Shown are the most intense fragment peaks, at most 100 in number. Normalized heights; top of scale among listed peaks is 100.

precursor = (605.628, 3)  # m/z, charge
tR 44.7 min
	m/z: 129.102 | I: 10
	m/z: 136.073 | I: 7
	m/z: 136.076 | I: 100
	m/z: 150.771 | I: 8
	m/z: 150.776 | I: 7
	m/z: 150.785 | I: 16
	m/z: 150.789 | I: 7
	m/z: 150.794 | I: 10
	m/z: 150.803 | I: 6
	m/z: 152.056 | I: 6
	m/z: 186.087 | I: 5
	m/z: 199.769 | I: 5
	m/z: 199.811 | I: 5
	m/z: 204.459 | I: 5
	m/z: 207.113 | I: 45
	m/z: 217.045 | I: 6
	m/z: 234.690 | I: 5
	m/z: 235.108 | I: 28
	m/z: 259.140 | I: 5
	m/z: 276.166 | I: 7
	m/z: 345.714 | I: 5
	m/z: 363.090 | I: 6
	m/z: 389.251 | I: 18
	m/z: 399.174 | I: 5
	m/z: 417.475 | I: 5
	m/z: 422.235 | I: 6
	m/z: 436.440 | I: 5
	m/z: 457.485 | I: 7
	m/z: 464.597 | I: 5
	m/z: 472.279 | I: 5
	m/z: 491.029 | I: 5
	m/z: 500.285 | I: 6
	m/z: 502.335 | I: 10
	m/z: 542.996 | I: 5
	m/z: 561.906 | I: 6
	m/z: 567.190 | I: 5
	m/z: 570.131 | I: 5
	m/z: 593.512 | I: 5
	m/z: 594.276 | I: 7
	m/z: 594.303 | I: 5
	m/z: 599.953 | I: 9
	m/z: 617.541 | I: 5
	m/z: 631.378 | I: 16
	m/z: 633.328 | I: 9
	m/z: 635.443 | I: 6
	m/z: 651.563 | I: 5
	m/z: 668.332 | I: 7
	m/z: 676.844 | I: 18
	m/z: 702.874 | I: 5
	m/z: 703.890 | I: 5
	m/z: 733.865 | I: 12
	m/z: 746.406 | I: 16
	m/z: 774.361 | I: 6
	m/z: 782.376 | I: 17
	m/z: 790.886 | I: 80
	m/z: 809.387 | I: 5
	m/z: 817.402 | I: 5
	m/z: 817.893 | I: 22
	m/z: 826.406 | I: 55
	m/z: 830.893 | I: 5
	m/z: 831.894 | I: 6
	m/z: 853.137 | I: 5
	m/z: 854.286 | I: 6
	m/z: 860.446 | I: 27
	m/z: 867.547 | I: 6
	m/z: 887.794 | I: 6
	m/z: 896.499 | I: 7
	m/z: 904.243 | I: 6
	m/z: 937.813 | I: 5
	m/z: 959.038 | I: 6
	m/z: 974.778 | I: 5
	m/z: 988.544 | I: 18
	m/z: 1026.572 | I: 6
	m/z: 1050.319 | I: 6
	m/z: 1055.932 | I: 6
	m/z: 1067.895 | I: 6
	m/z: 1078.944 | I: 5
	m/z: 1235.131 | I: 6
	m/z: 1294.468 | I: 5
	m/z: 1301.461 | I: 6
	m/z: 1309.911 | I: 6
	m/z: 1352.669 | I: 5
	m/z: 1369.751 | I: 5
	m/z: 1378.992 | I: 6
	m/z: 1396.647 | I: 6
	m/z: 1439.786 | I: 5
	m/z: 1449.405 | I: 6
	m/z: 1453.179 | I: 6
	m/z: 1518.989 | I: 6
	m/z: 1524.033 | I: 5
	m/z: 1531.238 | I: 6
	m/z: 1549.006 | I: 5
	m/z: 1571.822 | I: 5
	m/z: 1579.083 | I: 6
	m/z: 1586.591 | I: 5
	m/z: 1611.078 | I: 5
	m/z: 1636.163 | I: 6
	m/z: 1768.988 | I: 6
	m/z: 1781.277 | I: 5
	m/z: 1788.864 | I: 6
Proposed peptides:
* YANNSNYKNDEIITR | 0.99
Modifications: none | Molecular formula: C77H119N23O28 | Monoisotopic mass: 1813.8595 Da | From protein: Uncharacterized protein (CHLRE_09g392692v5, A8J073) | Protein positions: 34-48 | Taxon: Chlamydomonas reinhardtii | Measured neutral mass: 1813.862 Da | Stretches of unproven order: N6-Y7, T14-R15
Peak labels: 136.08 -> immonium Y | 186.09 -> internal-AN | 207.11 -> a2 | 235.11 -> b2 | 259.14 -> y2-NH3 | 276.17 -> y2 | 389.25 -> y3 | 502.34 -> y4 | 599.95 -> parent-NH3 3+ | 631.38 -> y5 | 633.33 -> y10 2+ | 668.33 -> y11-NH3 2+ | 676.84 -> y11 2+ | 733.87 -> y12 2+ | 746.41 -> y6 | 782.38 -> y13-NH3 2+ | 790.89 -> y13 2+ | 817.40 -> y14-H2O 2+ | 817.89 -> y14-NH3 2+ | 826.41 -> y14 2+ | 860.45 -> y7 | 988.54 -> y8 | 1352.67 -> y11

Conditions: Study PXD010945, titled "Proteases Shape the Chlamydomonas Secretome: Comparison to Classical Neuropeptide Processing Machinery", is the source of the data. Species of origin: Chlamydomonas reinhardtii. Conditions of this sample: material: soluble secretome of mating gametes; extract: SDS-PAGE gel slice, tryptic digest. Digestion was done with trypsin. Mass spectrometer used: Orbitrap Fusion.